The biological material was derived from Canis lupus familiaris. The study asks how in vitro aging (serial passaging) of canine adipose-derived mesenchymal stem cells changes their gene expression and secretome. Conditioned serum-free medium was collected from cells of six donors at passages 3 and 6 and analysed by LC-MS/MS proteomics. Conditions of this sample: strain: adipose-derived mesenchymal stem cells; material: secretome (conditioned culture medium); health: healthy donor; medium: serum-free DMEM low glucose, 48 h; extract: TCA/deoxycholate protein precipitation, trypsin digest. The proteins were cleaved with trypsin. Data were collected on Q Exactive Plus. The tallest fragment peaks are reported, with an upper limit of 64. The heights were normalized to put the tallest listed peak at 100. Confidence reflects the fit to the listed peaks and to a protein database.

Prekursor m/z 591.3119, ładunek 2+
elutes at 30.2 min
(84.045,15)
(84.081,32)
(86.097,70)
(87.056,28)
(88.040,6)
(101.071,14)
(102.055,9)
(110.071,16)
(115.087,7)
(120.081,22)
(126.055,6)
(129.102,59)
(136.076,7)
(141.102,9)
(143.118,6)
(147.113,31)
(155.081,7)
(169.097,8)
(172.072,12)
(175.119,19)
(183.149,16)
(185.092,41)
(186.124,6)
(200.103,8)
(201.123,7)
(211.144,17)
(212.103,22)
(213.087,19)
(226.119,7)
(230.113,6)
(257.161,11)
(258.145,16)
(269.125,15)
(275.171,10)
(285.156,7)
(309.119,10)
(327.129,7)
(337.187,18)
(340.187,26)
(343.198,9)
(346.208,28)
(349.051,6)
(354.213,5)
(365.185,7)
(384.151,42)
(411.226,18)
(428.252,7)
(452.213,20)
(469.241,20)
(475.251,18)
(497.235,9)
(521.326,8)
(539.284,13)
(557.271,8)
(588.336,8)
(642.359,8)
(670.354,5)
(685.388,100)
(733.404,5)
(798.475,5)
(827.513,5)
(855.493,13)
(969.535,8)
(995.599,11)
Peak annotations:
ion	m/z
y1	147.113
y2	275.171
y3	346.208
y4	475.251
y5	588.336
y6	685.388
y6++	343.198
y7	798.475
y8	855.493
y8++	428.252
y9	969.535
b2	213.087
b3	327.129
b4	384.151
b5	497.235
y1-H2O	129.102
y2-H2O	257.161
y2-NH3	258.145
b3-H2O	309.119
a1	88.040
a2	185.092
a5	469.241
int NG	172.072
int LP-CO	183.149
int AQ	200.103
int LP	211.144
int PN	212.103
int PNG	269.125
int NGL	285.156
int PLE	340.187
int PLEA	411.226
int PLEAQ	539.284
imm(E-H2O)	84.045
imm(K-NH3)	84.081
imm(L/I)	86.097
imm(N)	87.056
imm(Q)	101.071
imm(E)	102.055
Call: DPNGLPLEAQK (confident, 99%)
Chemical formula: C51H84N14O18
Calculated monoisotopic mass: 1180.6088 Da
Error: +0.4 ppm
Intensity explained: 77%
Backbone bonds with an ion: 9 of 10